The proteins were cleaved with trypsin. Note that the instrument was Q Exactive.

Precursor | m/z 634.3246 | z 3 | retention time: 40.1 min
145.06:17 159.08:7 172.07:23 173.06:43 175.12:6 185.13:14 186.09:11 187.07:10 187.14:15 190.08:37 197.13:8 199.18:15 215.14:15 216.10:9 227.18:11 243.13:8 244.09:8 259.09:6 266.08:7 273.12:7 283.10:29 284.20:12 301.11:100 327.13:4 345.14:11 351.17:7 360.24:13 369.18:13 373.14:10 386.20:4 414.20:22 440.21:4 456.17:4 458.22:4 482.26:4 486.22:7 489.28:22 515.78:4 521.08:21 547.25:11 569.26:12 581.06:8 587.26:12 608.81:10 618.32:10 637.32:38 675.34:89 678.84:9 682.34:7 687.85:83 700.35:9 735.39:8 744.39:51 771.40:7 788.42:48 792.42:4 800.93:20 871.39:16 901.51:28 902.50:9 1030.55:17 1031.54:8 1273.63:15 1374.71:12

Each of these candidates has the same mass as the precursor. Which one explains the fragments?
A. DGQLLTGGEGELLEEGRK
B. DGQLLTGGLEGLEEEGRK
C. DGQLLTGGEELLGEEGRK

DGQLLTGGEELLGEEGRK, option C.

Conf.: near certain
Peaks accounted for:
360.24,y3
489.28,y4
618.32,y5
675.34,y6
788.42,y7
901.51,y8
1030.55,y9
515.78,y9++
608.81,y11++
1273.63,y12
637.32,y12++
687.85,y13++
744.39,y14++
800.93,y15++
173.06,b2
301.11,b3
414.20,b4
771.40,y7-NH3
386.20,y7-NH3++
678.84,y13-H2O++
735.39,y14-H2O++
792.42,y15-NH3++
283.10,b3-H2O
145.06,a2
273.12,a3
159.08,TG internal
186.09,GQ internal
187.07,GE internal
187.14,LT-CO internal
197.13,LT-H2O internal
199.18,LL-CO internal
215.14,LT internal
216.10,TGG internal
227.18,LL internal
243.13,EL internal
244.09,GGE internal
259.09,EE internal
284.20,LLG internal
345.14,TGGE internal
373.14,GGEE internal